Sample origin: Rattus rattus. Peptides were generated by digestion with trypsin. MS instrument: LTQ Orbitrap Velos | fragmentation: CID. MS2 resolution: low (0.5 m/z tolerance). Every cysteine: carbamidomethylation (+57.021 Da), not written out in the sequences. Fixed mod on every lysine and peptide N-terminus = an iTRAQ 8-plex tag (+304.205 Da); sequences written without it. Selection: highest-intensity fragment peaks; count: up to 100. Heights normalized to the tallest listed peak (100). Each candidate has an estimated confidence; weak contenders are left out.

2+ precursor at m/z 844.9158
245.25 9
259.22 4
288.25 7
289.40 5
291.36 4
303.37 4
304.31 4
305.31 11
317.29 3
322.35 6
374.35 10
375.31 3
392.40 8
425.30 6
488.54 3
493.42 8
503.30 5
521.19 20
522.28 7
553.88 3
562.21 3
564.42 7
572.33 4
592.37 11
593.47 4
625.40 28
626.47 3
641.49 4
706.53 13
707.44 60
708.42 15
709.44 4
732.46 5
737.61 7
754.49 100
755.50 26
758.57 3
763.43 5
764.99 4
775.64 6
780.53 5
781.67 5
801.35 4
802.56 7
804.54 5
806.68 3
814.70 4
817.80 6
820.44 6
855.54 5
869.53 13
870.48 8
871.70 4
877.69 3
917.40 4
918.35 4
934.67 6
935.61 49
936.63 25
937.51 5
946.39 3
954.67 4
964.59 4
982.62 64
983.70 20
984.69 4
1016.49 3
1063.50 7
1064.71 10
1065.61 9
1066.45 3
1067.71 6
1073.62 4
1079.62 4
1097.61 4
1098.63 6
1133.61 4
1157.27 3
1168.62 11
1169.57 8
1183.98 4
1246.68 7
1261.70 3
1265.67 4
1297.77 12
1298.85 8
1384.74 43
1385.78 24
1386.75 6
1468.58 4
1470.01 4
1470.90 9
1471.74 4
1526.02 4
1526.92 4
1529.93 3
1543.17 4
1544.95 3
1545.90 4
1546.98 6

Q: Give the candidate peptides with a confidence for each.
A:
#1 SEADIDESLYSR (confident)

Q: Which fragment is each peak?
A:
245.25	y2-NH3
392.40	b1
425.30	y3
493.42	a2
503.30	b2-H2O
564.42	a3
592.37	b3
593.47	b3+i
625.40	y5
626.47	y5+i
707.44	b4
708.42	b4+i
754.49	y6
755.50	y6+i
802.56	b5-H2O
869.53	y7
870.48	y7+i
935.61	b6
936.63	b6+i
964.59	y8-H2O
982.62	y8
983.70	y8+i
1064.71	b7
1065.61	b7+i
1079.62	y9-H2O
1097.61	y9
1133.61	b8-H2O
1168.62	y10
1169.57	y10+i
1246.68	b9-H2O
1297.77	y11
1298.85	y11+i